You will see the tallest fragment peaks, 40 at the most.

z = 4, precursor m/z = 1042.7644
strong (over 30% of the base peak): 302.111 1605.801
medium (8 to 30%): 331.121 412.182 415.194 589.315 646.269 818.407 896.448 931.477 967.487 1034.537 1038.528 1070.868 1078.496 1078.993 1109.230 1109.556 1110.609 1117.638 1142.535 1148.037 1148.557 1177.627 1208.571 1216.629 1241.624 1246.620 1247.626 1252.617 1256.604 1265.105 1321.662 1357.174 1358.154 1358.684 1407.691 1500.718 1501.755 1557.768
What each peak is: -
Sequences that fit: no reliable match

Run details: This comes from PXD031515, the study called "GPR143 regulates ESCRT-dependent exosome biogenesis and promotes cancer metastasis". organism=Homo sapiens. Instrument: Q Exactive.